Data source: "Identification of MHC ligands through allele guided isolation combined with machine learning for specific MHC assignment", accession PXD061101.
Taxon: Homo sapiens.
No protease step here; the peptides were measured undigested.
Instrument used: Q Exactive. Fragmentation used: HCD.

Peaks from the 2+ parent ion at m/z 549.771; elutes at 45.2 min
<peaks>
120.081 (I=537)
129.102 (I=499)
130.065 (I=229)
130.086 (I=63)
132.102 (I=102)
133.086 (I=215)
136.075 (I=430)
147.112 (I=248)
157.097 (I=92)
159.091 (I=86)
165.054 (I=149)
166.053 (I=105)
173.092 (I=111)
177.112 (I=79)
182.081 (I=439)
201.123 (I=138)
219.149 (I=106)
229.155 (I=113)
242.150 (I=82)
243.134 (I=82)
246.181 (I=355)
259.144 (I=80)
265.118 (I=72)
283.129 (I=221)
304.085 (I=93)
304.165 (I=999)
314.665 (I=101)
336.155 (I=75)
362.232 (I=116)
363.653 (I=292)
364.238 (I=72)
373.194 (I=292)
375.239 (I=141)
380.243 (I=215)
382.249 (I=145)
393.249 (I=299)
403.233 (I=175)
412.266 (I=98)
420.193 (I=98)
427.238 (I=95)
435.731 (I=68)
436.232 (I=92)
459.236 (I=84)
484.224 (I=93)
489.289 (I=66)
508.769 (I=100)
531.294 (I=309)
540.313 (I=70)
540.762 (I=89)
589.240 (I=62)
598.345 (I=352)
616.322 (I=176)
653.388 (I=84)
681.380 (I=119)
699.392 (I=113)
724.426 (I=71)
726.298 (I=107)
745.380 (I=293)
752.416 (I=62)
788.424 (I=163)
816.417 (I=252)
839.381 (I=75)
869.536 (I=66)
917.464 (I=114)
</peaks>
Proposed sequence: RIAAWM[Oxidation]ATY
Assignment confidence: secure
PTMs: oxidation on M6
Theoretical neutral mass: 1097.5328 Da
Explained intensity: 29%
Backbone bonds with an ion: 5 of 8
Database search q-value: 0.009
From protein: Bcl-2-like protein 1 (BCL2L1, Q07817)
Position in protein: 165-173
Species: Homo sapiens
Measured neutral mass: 1097.527 Da
Order not shown by the fragments: R1-A4
Identified fragments:
136.08 → Y immonium
159.09 → W immonium
182.08 → y1
265.12 → y2-H2O
283.13 → y2
336.16 → y3-H2O
373.19 → b6++
412.27 → b4
459.24 → b8++
540.76 → precursor-H2O++
598.35 → b5
681.38 → b6-CH4SO
745.38 → b6
752.42 → b7-CH4SO
788.42 → a7
816.42 → b7
917.46 → b8